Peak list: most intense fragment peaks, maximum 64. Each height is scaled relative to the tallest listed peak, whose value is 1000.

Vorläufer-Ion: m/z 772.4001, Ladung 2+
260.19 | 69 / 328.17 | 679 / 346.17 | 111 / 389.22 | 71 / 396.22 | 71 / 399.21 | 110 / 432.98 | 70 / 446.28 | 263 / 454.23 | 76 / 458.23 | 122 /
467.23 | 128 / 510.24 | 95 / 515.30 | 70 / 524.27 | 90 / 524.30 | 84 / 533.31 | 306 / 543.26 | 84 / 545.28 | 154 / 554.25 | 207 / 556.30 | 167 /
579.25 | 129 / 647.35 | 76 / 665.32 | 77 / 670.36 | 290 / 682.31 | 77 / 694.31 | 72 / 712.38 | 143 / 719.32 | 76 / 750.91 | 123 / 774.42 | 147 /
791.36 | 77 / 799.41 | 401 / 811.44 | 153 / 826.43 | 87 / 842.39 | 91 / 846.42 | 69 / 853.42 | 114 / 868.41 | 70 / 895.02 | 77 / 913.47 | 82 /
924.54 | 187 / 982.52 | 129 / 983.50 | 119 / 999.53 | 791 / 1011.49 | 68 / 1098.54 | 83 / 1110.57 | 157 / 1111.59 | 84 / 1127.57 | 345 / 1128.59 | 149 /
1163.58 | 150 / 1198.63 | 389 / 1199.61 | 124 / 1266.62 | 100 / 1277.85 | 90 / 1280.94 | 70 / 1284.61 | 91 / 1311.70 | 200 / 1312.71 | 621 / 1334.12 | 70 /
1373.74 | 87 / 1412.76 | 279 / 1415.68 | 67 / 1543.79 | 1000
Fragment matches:
260.19 y2
328.17 b3-H2O
346.17 b3
399.21 b4-H2O
446.28 y3
458.23 internal QSLE
467.23 internal SLEH
515.30 y4-H2O
533.31 y4
545.28 b5
647.35 y11-H2O 2+
670.36 y5
799.41 y6
982.52 y8-NH3
983.50 a9
999.53 y8
1011.49 b9
1098.54 b10
1110.57 y9-NH3
1127.57 y9
1198.63 y10
1284.61 b11
1311.70 y11
1412.76 y12
1543.79 precursor
Candidate sequences:
1) MTIAQSLEHSWIK (confidence 99%)
Modified residues: none | Chemical formula: C69H110N18O20S | Backbone bonds with an ion: 10 of 12 | Protein match: Death-associated protein kinase 3 (DAPK3, O43293)

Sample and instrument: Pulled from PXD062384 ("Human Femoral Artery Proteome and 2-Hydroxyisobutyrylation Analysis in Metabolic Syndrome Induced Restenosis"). In terms of species, the sample is from Homo sapiens. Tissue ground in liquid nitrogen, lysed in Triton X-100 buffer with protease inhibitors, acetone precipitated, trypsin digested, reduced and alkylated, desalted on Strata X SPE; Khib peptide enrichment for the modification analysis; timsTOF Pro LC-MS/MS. Proteins were digested with trypsin. The mass spectrometer used for acquisition was timsTOF Pro. Where isotope peaks gave a fragment's charge, it was converted to its singly charged m/z.